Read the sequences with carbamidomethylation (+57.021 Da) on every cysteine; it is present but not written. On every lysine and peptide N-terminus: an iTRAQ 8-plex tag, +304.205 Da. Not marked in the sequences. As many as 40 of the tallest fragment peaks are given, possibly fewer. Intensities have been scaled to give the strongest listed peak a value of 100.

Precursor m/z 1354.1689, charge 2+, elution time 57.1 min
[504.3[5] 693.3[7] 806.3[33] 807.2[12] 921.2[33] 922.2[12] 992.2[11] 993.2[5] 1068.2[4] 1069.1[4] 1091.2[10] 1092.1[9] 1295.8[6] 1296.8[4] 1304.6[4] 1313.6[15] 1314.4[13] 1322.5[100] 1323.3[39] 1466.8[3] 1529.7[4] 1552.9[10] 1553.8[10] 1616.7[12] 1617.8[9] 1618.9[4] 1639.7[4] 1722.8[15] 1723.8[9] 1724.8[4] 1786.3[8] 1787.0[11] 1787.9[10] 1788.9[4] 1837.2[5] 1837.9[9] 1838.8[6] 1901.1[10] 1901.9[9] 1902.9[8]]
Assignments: 921.2: y8 or b6 | 806.3: y7 or b5 | 1616.7: y14 | 992.2: b7 | 1787.0: y16 or b14 | 1091.2: b8 | 1617.8: y14 13C | 1092.1: b8 13C | 693.3: y6 | 993.2: b7 13C | 504.3: b2 | 1068.2: y9 | 1529.7: y13 | 1639.7: b13
Plausible peptides: {"AQSSQDAVSSM(ox)NLFDLGGQYLR": "very strong, 99%"}
Molecular formula: C108[13C]7H183N32[15N]O40S; Calculated mass: 2706.3226 Da; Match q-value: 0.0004; Protein match: Poly(U)-binding-splicing factor PUF60 (Puf60, Q9WV25); Residues: 282-303; Observed mass: 2706.323 Da

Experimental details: This sample is of Rattus rattus origin. Experimental condition: material: INS-1E insulinoma cells; strain: INS-1E. The protein sample was treated with trypsin for digestion. The instrument in this experiment was LTQ Orbitrap Velos; ions were fragmented by CID. Fragments were measured at unit resolution, so match them within 0.5 m/z.